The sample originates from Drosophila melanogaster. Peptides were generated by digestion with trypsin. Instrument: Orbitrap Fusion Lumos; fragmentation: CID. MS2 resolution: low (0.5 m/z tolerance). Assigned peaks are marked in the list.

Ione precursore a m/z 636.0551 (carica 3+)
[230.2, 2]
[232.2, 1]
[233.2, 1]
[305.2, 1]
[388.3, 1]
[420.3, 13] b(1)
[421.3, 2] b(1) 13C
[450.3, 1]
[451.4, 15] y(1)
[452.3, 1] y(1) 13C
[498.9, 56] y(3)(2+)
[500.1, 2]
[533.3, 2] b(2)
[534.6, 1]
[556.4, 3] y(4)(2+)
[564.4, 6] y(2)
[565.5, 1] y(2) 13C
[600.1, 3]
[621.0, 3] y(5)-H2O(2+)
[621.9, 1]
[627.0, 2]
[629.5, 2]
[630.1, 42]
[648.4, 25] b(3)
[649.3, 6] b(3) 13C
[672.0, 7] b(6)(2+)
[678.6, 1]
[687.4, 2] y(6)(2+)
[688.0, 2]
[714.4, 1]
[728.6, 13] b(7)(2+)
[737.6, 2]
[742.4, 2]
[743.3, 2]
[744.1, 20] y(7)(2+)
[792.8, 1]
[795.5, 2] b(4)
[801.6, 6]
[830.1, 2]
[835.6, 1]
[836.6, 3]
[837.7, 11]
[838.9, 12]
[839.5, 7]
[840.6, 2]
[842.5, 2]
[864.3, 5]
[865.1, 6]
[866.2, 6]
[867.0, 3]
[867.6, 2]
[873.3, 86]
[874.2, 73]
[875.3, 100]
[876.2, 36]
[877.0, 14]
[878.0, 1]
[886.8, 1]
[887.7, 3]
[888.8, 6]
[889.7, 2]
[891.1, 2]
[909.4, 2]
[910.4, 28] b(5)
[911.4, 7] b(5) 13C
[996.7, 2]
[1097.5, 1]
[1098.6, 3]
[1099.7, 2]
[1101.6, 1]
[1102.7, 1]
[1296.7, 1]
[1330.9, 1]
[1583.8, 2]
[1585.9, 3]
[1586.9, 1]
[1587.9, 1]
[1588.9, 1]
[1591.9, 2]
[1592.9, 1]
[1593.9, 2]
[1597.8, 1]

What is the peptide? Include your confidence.
[+304.2071]-DLDFDK[+304.2071]LK[+304.2071] [99%]

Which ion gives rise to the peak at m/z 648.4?
The peak at m/z 648.4 is b(3): the first 3 residues (DLD), charge 1+.